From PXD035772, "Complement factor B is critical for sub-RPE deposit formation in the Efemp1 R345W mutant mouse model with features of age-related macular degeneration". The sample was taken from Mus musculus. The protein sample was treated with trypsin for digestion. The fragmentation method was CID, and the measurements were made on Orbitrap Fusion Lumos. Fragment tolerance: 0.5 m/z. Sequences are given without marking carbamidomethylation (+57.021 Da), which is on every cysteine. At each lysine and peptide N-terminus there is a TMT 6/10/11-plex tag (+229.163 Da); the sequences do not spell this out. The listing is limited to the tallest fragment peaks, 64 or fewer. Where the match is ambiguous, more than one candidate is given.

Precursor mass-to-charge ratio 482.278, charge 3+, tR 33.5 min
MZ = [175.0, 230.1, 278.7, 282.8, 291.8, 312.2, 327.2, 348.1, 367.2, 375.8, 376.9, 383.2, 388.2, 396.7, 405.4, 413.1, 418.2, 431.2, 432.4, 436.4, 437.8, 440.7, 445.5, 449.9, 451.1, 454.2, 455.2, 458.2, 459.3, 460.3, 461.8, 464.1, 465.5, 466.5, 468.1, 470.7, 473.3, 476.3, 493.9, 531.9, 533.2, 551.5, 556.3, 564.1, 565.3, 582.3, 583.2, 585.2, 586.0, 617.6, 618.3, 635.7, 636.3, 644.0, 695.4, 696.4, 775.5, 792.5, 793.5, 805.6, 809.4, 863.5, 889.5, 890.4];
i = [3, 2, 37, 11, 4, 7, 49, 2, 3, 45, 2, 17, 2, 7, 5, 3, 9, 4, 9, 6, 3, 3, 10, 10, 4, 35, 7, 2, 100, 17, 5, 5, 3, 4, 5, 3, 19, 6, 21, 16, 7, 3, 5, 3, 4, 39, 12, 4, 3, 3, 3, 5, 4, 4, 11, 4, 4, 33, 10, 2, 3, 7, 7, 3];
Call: TQPPPLQAAHR
Probability correct: 0.99
Mods: only the fixed ones
Chemical formula: C61[13C]4H106N19[15N]O17
Calculated monoisotopic mass: 1443.8149 Da
Explained intensity: 75%
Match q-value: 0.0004
Protein: Collagen alpha-3(VI) chain (Col6a3, E9PWQ3)
Observed mass: 1443.812 Da
Annotation: 175.0 is y1+, 278.7 is b3++, 312.2 is y2+, 327.2 is b4++, 375.8 is b5++, 383.2 is y3+, 396.7 is y7++, 431.2 is a2+, 432.4 is b6++, 445.5 is y8++, 454.2 is y4+, 455.2 is y4+ isotope, 459.3 is b2+, 460.3 is b2+ isotope, 493.9 is y9++, 531.9 is b8++, 556.3 is b3+, 582.3 is y5+, 583.2 is y5+ isotope, 695.4 is y6+, 696.4 is y6+ isotope, 792.5 is y7+, 793.5 is y7+ isotope, 863.5 is b6+, 889.5 is y8+, 890.4 is y8+ isotope